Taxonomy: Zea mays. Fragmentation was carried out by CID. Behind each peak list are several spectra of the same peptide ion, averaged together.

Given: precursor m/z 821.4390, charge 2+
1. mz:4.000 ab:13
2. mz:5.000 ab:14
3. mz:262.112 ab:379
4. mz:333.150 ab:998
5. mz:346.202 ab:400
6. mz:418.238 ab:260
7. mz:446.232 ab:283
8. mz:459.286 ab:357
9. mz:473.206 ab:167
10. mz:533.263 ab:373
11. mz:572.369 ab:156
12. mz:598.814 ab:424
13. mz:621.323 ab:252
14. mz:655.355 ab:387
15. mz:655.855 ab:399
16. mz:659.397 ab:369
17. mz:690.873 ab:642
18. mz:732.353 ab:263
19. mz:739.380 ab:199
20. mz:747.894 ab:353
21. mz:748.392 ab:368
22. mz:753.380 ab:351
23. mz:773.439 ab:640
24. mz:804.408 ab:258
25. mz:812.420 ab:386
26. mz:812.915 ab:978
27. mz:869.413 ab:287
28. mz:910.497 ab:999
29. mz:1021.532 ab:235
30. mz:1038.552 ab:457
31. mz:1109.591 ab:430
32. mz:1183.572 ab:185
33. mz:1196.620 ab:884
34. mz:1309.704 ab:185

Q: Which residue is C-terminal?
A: That is lysine (K).

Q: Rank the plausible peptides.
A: FNALSAQHNSLLQAK (99%)

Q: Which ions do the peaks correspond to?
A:
mz,ion
910.497,y8
333.150,b3
812.915,parent-NH3++
1196.620,y11
690.873,y13++
773.439,y7
1038.552,y9
1109.591,y10
598.814,y11++
346.202,y3
655.855,y12++ isotope
655.355,y12++
812.420,parent-H2O++
262.112,b2
533.263,b5
659.397,y6
748.392,y14++ isotope
459.286,y4
747.894,y14++
869.413,b8
446.232,b4
732.353,b7
418.238,a4
1021.532,y9-NH3
1309.704,y12
1183.572,b11
572.369,y5

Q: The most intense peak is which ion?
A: You are looking at y8 at m/z 910.497, which corresponds to the last 8 residues (HNSLLQAK), charge 1+.

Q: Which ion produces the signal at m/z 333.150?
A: m/z: 333.150 | Ion: b3 | Description: the first 3 residues (FNA), charge 1+